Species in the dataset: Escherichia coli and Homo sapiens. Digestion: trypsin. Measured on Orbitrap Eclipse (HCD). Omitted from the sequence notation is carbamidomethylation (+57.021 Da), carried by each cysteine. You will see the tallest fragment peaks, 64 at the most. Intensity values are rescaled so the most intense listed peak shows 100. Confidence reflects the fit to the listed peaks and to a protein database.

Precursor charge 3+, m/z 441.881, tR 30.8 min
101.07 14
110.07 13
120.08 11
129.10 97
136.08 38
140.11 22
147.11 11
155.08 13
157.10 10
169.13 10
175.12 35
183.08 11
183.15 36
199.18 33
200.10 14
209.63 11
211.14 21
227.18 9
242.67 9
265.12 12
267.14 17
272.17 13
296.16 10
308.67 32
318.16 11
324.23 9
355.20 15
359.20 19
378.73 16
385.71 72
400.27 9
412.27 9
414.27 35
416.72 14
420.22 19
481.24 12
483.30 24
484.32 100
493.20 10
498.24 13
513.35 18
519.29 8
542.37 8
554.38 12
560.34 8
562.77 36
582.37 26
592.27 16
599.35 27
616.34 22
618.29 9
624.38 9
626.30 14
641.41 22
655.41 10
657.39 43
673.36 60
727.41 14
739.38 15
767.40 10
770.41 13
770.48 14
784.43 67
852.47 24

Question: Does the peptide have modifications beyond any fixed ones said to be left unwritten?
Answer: Yes, it bears deamidation on N8.

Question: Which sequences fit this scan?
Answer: AQYEDIAN(+0.98)RSR
Chance of being right: 98%
Alternative assignments: none close

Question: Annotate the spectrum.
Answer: imm Q 101.07 | imm Y 136.08 | y1 175.12 | b2-NH3 183.08 | b2 200.10 | y3++ 209.63 | y4++ 267.14 | y6++ 359.20 | y7++ 416.72 | y8++ 481.24 | y9++ 562.77 | y10-NH3++ 618.29

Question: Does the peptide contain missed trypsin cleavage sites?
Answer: 1 missed: after R9.